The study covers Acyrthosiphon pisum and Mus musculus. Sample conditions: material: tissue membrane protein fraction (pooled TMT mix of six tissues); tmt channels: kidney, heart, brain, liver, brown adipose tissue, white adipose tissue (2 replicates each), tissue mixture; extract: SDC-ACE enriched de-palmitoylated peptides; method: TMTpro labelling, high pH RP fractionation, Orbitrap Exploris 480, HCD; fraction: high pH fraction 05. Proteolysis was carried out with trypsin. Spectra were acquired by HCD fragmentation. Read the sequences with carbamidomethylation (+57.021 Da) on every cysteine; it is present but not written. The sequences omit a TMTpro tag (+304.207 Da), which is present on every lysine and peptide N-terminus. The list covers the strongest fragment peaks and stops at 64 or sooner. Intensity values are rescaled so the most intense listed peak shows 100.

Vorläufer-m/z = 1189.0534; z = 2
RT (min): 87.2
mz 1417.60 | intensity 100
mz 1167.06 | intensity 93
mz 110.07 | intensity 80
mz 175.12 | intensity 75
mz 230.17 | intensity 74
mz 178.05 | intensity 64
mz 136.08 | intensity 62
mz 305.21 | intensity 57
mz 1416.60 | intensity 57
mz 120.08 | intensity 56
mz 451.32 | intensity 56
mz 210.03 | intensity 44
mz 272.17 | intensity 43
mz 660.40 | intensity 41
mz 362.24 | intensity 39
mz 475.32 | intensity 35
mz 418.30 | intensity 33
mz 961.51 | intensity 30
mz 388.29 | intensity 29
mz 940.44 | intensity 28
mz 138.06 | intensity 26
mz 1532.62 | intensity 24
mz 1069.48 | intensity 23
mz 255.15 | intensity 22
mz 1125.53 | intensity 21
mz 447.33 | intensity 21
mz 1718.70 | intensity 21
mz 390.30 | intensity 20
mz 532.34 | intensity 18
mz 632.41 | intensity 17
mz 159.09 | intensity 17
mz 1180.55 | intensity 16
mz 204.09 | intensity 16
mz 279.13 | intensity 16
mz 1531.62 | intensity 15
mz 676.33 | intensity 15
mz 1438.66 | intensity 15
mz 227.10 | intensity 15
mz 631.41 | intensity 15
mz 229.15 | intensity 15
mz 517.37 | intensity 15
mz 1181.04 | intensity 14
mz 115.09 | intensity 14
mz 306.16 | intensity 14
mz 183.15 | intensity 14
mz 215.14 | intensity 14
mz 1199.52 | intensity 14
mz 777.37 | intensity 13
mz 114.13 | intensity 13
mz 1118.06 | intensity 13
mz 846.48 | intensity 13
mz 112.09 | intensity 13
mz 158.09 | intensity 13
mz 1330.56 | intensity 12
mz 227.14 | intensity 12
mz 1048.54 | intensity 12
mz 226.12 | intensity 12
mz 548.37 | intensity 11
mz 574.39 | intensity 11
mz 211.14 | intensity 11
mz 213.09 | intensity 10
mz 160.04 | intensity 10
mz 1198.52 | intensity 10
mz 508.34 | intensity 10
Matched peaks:
  112.09 immonium R-NH3
  136.08 immonium Y
  158.09 y1-NH3
  159.09 immonium W
  175.12 y1
  255.15 y2-NH3
  272.17 y2
  305.21 whole tag
  362.24 b1
  447.33 a2
  475.32 b2
  532.34 b3
  632.41 a4
  660.40 b4
  676.33 y5
  777.37 y6
  846.48 b5
  940.44 y7
  961.51 b6
  1048.54 b7
  1069.48 y8
  1198.52 y9
  1199.52 y9 isotope
  1416.60 y11
  1531.62 y12
  1532.62 y12 isotope
Candidates:
1) GLGQWDSMEEYTCMIPR, probability 0.99
Precursor error: +2.1 ppm | Bond coverage: 14 of 16 | Termini: one end was not made by the enzyme | Order not fixed by the main ion series: C13-I15